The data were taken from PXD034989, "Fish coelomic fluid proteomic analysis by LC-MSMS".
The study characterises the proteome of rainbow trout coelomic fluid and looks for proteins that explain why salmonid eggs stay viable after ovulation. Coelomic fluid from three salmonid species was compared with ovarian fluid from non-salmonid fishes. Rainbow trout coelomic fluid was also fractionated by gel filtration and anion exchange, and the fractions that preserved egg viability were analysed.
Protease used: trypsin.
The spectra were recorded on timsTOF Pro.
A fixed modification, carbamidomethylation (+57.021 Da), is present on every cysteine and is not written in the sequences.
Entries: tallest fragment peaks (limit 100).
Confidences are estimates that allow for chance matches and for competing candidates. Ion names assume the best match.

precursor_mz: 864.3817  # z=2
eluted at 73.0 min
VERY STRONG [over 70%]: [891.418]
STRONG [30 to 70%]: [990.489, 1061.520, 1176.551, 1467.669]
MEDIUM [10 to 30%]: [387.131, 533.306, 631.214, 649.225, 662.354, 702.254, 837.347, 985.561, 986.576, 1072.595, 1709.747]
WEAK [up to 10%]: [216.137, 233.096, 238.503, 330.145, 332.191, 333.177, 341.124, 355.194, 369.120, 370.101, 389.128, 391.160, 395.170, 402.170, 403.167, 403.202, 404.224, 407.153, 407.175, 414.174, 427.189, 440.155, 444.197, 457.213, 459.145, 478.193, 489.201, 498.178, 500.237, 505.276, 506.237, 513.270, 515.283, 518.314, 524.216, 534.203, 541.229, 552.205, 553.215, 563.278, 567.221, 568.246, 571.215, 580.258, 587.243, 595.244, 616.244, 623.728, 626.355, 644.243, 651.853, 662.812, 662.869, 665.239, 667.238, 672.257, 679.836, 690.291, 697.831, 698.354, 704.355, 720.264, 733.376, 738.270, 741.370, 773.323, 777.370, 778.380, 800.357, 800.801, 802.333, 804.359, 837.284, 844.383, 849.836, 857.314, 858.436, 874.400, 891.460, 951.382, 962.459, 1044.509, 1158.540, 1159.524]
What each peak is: 533.306 [y4], 662.354 [y5 +E], 777.370 [y6 +D], 891.418 [y7 +N], 990.489 [y8 +V], 1061.520 [y9 +A], 1176.551 [y10 +D], 1467.669 [y13 +SGF], 552.205 [b5], 667.238 [b6 +D], 738.270 [b7 +A], 837.347 [b8 +V], 951.382 [b9 +N], 874.400 [y7-NH3], 1044.509 [y9-NH3], 1158.540 [y10-H2O], 1159.524 [y10-NH3], 580.258 [y10-NH3++], 387.131 [b4-H2O], 534.203 [b5-H2O], 649.225 [b6-H2O], 720.264 [b7-H2O], 233.096 [a2], 524.216 [a5], 391.160 [int(GFDA)], 407.153 [int(SGFD)]
Putative peptide: EMSGFDAVNDESWLK (0.99)
Molecular formula: C75H110N18O27S
Theoretical neutral mass: 1726.7509 Da
Bonds covered: 8 of 14
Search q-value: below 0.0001
Order not fixed by the main ion series: E1-M2, S3-F5, S12-K15